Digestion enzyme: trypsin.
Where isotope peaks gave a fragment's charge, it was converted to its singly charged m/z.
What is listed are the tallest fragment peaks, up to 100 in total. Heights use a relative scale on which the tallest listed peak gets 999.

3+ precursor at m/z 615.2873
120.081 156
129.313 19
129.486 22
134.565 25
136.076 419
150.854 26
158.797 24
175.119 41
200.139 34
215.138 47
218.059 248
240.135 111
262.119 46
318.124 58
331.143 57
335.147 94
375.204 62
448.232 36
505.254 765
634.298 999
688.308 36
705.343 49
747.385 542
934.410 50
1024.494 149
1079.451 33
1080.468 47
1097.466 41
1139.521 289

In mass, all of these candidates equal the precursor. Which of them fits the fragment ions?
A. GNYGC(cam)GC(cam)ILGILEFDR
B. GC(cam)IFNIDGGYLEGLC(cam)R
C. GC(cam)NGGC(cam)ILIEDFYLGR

Chosen: B (GC(cam)IFNIDGGYLEGLC(cam)R). Matched b and y ions by option: 1 for A, 13 for B and 2 for C.

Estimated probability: 99%
Peak annotations:
  120.08 F immonium
  136.08 Y immonium
  175.12 y1
  218.06 b2
  262.12 internal-FN
  318.12 y2-NH3
  331.14 b3
  335.15 y2
  375.20 internal-IFN
  448.23 y3
  505.25 y4
  634.30 y5
  688.31 b6-NH3
  705.34 b6
  747.39 y6
  934.41 b9
  1024.49 y9
  1079.45 b10-H2O
  1097.47 b10
  1139.52 y10